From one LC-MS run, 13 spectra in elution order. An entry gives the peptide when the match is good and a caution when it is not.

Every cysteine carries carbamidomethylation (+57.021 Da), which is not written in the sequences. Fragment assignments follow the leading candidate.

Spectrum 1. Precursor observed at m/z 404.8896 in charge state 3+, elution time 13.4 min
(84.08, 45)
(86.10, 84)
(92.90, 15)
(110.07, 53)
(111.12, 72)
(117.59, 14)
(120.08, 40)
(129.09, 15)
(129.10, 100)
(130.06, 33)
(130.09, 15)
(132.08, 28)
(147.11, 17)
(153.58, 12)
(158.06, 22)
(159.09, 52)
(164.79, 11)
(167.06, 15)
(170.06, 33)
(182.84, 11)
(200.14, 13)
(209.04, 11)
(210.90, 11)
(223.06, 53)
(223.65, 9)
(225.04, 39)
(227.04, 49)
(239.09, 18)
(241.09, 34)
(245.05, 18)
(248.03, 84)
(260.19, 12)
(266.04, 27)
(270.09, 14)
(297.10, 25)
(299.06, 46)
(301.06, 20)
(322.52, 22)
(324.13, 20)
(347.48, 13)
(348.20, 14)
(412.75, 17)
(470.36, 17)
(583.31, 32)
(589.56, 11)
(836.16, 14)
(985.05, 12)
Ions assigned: none
Top candidate: unassigned

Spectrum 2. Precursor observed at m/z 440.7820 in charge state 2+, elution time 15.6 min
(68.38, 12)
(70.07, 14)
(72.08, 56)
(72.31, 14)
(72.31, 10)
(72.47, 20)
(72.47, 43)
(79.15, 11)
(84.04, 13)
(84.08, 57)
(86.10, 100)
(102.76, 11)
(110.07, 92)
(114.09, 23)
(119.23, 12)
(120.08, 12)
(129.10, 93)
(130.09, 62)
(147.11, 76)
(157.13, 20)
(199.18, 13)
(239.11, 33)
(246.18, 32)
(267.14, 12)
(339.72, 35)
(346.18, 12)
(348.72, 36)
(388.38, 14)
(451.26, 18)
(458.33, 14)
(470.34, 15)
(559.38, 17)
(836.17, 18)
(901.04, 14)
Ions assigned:
y_1: 147.11
y_2: 246.18
y_4: 458.33
y_5: 559.38
y_6²⁺: 348.72
y_1-H2O: 129.10
y_1-NH3: 130.09
y_6-H2O²⁺: 339.72
a_2: 157.13
HT internal: 239.11
immonium V: 72.08
immonium K-NH3: 84.08
immonium L/I: 86.10
immonium H: 110.07
Top candidate: LAHTLVVK, fairly high
Precursor error: -5.4 ppm
Explained intensity: 70%
Organism: Nitrospira moscoviensis
Residues whose order the peaks leave open: L1-A2, L5-V6

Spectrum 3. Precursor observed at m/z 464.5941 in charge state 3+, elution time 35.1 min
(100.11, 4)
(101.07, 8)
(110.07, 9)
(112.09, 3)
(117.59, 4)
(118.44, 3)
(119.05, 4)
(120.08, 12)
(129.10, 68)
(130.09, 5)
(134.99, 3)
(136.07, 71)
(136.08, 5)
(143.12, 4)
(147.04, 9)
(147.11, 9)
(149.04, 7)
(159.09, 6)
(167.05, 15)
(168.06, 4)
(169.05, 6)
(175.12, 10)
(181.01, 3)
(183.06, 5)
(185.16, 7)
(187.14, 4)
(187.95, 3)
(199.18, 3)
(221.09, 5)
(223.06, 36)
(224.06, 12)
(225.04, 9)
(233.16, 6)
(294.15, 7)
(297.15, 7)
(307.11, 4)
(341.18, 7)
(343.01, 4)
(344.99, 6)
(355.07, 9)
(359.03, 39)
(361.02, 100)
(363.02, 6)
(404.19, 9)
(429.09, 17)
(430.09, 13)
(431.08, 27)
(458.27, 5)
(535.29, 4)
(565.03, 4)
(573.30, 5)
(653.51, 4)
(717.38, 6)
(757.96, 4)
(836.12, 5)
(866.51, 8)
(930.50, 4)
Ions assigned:
y_1: 147.11
y_2: 294.15
y_4: 535.29
y_8: 930.50
b_2: 221.09
y_1-H2O: 129.10
y_1-NH3: 130.09
y_3-H2O: 404.19
y_8-CH4SO: 866.51
immonium Q: 101.07
immonium Y: 136.07
Top candidate: YGLKPAQVIQM[Oxidation]K, medium

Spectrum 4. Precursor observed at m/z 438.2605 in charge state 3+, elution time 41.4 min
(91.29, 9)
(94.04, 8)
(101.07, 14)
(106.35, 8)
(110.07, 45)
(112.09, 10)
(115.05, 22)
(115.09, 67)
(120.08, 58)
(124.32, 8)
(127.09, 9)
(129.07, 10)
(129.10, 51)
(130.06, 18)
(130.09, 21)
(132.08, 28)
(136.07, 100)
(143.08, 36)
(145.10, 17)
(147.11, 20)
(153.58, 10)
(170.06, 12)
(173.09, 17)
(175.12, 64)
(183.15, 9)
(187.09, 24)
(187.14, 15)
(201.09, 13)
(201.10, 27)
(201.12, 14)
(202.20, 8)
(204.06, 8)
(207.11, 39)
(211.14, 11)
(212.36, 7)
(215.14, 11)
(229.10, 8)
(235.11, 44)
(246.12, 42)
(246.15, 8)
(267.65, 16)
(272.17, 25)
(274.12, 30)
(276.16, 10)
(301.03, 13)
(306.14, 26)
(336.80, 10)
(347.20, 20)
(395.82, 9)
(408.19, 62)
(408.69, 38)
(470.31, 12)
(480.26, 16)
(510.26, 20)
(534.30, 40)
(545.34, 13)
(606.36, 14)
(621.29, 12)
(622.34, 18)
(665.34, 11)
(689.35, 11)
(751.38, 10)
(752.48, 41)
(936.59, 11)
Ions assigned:
y_1: 147.11
y_3²⁺: 145.10
y_7: 752.48
y_9: 936.59
b_2: 143.08
y_1-H2O: 129.10
y_1-NH3: 130.09
y_2-NH3: 201.12
a_2: 115.09
AAY internal: 306.14
immonium R-NH3: 112.09
immonium Y: 136.07
Top candidate: AAAYALPRPLAAK, low

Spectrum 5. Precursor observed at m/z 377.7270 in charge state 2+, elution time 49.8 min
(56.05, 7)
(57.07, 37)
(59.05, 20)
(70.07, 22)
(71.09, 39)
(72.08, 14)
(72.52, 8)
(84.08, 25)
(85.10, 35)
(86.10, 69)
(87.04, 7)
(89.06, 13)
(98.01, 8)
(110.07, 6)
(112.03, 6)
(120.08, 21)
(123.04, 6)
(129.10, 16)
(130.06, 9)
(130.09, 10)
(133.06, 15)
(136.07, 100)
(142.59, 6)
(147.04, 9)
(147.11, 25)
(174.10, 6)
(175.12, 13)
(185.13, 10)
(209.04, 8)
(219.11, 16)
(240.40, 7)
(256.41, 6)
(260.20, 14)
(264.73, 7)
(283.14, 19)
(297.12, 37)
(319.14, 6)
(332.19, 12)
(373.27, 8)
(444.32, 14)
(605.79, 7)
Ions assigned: none
Top candidate: unassigned

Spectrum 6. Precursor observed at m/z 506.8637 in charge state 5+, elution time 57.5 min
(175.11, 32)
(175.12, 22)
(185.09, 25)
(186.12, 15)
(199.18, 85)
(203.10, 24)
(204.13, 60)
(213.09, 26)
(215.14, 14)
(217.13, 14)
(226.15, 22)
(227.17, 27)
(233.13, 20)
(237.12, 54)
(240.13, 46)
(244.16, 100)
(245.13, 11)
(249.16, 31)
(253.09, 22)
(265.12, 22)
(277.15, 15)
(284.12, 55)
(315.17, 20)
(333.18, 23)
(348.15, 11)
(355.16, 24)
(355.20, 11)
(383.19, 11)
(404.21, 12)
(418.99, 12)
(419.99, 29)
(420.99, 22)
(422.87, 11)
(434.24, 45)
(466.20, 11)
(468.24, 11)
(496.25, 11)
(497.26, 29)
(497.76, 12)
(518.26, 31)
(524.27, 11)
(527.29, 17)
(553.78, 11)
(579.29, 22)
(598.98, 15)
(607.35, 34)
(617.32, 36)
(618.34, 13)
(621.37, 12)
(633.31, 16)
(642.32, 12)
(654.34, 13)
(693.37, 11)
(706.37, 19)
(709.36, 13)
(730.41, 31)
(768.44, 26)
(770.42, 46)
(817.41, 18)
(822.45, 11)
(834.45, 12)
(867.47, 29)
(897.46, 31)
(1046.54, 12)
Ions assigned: none
Top candidate: unassigned

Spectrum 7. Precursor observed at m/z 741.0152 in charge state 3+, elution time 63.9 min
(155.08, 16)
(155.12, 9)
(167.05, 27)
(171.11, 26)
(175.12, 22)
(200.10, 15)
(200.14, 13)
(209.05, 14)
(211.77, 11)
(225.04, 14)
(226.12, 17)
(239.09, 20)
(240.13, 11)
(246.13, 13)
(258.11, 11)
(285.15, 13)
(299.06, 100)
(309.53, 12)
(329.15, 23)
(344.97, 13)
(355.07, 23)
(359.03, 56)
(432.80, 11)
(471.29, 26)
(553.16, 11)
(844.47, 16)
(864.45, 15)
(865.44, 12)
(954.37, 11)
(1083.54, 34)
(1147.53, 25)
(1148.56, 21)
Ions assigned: none
Top candidate: none found

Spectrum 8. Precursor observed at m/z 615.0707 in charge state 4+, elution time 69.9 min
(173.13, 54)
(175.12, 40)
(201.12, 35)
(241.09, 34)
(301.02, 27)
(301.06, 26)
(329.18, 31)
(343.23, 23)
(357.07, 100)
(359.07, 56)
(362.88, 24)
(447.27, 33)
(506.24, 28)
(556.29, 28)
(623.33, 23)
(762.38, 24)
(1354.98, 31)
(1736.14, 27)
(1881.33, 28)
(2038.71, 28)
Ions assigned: none
Top candidate: no confident match

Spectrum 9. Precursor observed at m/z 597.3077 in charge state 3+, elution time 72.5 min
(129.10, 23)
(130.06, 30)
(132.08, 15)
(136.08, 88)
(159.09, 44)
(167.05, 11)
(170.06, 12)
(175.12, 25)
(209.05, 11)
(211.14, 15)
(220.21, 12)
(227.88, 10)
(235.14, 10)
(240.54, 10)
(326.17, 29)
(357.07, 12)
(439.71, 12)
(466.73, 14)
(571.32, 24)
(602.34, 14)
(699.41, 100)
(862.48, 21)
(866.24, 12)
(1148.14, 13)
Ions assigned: none
Top candidate: not identified

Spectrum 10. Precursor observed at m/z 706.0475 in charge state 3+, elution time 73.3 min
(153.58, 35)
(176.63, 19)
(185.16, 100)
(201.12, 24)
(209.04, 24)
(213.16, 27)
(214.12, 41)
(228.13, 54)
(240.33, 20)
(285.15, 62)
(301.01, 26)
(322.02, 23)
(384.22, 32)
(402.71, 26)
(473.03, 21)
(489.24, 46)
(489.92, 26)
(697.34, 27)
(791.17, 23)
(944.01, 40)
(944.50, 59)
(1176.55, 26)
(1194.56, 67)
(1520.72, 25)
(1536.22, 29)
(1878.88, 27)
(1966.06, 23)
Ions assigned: none
Top candidate: none found

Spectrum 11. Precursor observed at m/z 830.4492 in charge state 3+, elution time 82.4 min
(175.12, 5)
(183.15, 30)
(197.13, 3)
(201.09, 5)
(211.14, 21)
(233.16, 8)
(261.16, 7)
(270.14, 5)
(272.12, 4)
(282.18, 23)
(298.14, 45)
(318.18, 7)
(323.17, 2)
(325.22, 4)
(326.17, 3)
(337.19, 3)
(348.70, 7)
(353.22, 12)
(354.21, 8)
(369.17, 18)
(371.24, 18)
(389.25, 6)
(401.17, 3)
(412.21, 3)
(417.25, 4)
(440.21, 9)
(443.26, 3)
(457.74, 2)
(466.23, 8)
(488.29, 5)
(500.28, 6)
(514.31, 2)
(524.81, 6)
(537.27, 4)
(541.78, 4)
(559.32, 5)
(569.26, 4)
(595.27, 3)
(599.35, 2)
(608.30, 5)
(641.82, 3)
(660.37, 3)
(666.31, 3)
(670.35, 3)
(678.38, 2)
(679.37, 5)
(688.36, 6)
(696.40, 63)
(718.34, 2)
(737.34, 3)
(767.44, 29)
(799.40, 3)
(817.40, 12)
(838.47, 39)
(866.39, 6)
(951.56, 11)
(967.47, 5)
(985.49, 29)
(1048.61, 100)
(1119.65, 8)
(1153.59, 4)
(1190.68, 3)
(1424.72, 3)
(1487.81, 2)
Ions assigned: none
Top candidate: no confident match

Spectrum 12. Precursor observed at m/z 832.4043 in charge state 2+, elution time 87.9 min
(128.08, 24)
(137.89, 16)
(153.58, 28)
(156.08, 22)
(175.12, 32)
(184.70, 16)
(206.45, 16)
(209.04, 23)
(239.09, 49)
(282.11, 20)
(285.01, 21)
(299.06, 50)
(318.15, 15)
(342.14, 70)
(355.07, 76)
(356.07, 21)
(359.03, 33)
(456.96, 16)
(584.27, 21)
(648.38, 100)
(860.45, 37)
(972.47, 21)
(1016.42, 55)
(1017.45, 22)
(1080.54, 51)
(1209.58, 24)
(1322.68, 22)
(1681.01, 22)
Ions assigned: none
Top candidate: no confident match

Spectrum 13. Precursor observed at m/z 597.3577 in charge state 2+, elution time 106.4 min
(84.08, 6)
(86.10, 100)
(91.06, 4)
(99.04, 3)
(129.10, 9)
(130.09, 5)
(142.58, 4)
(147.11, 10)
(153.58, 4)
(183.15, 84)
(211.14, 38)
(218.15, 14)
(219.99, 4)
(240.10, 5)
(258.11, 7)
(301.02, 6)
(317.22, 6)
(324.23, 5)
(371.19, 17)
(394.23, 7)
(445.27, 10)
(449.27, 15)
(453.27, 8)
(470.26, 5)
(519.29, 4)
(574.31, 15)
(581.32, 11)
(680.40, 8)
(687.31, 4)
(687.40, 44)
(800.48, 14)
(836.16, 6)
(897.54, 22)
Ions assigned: none
Top candidate: no peptide assigned

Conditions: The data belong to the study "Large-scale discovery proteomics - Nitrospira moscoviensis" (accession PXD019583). Organism: Nitrospira moscoviensis. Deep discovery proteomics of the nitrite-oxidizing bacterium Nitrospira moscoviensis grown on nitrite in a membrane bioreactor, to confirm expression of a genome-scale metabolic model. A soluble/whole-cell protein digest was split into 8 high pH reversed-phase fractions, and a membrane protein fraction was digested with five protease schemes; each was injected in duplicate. Sample details: run type: fraction series; strain: M-1; genome: NZ_CP011801.1; material: cells; medium: NOB mineral salts medium with nitrite; setting: membrane bioreactor, steady state; extract: soluble protein fraction, high pH reversed-phase fractionated; fraction: high pH fraction 5. The digest was prepared with trypsin. Instrument used: Q Exactive.